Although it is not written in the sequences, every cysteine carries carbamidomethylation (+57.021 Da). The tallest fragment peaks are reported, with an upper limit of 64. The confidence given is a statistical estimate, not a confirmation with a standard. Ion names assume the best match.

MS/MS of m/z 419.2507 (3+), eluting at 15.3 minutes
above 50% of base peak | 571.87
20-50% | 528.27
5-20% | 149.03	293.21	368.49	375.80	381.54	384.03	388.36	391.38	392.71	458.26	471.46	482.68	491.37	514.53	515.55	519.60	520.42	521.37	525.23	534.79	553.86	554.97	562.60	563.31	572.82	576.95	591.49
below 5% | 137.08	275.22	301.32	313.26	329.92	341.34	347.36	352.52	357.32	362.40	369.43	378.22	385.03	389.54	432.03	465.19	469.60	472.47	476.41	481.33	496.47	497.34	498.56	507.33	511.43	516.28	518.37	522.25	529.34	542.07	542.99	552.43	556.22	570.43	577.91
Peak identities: 313.26 [y3+ +ASK[+8.0142]], 563.31 [y5+ +HL], 471.46 [y8++ +LK[+8.0142]E], 528.27 [y9++ +N], 571.87 [y10++ +S]
Putative peptide: ISNLK[+8.0142]EHLASK[+8.0142], probability 95%
Mods: a heavy SILAC label on K5 and a heavy SILAC label on K11
Formula: C42[13C]12H94N12[15N]4O17
Intensity explained: 33%
Protein: Ankycorbin (RAI14, Q9P0K7)
Protein's organism: Homo sapiens
Precursor neutral mass: 1254.730 Da
Order taken from the database: L4-E6, H7-L8, A9-K11

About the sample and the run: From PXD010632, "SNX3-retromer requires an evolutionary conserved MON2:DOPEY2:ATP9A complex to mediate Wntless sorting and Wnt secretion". Sample organism: Homo sapiens. Conditions of this sample: strain: RPE-1; material: cell lysate; extract: GFP nanotrap immunoprecipitation; silac channels: GFP (light), GFP-SNX3 (medium), GFP-SNX12 (heavy). For digestion, trypsin was used. The instrument in this experiment was LTQ Orbitrap Velos; ions were fragmented by CID. Fragment masses are of low resolution, good to about 0.5 m/z.